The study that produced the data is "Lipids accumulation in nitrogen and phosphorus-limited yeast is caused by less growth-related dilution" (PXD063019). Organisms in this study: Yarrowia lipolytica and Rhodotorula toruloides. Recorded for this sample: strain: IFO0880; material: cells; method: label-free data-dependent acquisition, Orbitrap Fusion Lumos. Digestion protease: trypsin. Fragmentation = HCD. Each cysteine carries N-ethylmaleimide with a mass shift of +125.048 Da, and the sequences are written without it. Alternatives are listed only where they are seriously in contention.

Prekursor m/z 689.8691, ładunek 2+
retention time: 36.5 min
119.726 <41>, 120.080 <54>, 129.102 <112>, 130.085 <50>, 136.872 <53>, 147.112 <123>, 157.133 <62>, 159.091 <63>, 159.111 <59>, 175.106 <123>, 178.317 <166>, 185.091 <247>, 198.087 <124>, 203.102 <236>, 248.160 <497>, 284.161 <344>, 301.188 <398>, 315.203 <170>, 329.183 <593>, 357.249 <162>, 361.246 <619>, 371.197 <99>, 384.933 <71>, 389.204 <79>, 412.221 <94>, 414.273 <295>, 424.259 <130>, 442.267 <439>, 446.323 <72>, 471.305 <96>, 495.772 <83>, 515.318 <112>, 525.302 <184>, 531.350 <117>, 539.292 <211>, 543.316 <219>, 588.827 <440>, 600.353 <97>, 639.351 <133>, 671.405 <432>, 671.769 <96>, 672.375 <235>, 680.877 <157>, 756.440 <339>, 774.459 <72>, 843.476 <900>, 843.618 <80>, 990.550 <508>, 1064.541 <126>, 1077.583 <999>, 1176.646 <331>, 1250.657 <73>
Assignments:
120.080  immonium F
129.102  y1-H2O
130.085  y1-NH3
147.112  y1
175.106  a2
185.091  b2-H2O
203.102  b2
284.161  b3-H2O
315.203  y3
371.197  b4-H2O
389.204  b4
471.305  y4
495.772  y9^2
539.292  y10^2
588.827  y11^2
600.353  y5
639.351  y12^2
680.877  prec-H2O^2
756.440  y7
843.476  y8
990.550  y9
1064.541  b10
1077.583  y10
1176.646  y11
Peptide call: TTVSFSGVERPAK, probability 0.99
PTMs: none
Theoretical neutral mass: 1377.7252 Da
Backbone bonds with an ion: 10 of 12
Neutral mass: 1377.724 Da
Order taken from the database: G7-V8, P11-A12